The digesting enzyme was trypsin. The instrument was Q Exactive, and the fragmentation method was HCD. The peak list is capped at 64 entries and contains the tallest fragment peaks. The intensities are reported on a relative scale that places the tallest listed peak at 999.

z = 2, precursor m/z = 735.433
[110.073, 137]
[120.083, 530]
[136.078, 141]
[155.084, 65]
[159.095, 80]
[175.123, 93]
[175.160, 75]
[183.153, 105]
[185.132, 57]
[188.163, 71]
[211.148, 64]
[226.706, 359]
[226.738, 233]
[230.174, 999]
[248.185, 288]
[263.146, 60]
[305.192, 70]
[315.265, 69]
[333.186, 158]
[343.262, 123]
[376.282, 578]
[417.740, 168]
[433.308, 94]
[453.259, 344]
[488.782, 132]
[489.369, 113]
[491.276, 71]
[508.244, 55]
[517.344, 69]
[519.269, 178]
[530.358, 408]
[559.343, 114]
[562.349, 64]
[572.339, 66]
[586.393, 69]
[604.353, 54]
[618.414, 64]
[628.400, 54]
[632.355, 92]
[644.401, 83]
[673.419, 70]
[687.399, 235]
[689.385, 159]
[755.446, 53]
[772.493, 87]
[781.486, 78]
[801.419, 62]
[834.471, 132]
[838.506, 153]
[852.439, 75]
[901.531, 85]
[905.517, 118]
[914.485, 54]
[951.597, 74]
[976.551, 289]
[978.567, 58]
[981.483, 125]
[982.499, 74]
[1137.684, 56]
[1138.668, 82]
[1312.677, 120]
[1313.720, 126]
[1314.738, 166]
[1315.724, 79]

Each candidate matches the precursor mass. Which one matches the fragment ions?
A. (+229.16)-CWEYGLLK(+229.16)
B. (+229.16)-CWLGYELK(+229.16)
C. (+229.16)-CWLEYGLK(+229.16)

(+229.16)-CWLGYELK(+229.16), choice B.

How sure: 99%
Marked peaks:
136.078 Y immonium
159.095 W immonium
230.174 intact tag
305.192 a1
333.186 b1
376.282 y1
489.369 y2
491.276 a2
519.269 b2
604.353 a3
618.414 y3
632.355 b3
689.385 b4
781.486 y4
838.506 y5
852.439 b5
951.597 y6
981.483 b6
982.499 b6 isotope
1137.684 y7